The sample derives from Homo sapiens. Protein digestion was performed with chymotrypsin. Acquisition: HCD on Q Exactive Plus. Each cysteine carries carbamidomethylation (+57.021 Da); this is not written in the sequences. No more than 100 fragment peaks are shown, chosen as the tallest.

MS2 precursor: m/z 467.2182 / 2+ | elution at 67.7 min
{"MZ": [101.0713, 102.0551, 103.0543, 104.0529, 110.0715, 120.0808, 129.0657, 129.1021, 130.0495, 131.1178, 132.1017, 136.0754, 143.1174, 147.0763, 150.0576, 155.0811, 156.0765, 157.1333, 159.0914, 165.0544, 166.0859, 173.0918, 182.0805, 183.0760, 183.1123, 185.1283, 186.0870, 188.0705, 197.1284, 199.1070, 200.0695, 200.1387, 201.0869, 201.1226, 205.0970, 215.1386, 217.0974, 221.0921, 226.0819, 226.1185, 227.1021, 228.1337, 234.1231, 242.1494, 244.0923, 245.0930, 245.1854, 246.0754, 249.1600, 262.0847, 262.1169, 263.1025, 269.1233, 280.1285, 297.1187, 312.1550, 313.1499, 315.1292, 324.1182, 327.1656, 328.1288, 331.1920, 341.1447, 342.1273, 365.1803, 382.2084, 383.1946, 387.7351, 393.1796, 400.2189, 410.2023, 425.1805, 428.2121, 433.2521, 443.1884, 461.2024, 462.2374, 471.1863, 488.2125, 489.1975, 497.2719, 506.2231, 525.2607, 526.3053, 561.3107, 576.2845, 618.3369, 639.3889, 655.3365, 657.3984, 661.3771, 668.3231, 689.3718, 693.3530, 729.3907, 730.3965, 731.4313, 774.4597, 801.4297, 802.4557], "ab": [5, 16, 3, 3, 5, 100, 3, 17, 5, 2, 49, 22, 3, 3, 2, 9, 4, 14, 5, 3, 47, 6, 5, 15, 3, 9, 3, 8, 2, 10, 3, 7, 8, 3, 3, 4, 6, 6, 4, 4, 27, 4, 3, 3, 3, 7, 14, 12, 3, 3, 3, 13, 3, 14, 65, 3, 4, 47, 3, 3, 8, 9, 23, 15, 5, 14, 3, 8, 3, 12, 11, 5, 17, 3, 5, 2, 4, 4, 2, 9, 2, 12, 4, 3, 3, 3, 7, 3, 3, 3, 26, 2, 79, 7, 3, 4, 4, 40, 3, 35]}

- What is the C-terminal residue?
  Phenylalanine, i.e. F.

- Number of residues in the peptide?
  It contains 8 residues.

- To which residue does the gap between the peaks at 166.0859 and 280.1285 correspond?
  A residue mass of 114.0429, that of asparagine (N), matches the observed gap of 114.0426.

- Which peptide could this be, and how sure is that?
  EANLPENF (confidence 0.99)

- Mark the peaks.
  a1	102.0551
immonium F	120.0808
y1	166.0859
a2	173.0918
b2-H2O	183.0760
b2	201.0869
y2-H2O	262.1169
y2-NH3	263.1025
y2	280.1285
b3-H2O	297.1187
b3	315.1292
int(PEN)	341.1447
a4	400.2189
b4-H2O	410.2023
b4	428.2121
y4-H2O	488.2125
y4-NH3	489.1975
a5	497.2719
y4	506.2231
b5	525.2607

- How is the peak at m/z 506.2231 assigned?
  The peak at m/z 506.2231 is y4: the last 4 residues (PENF), charge 1+.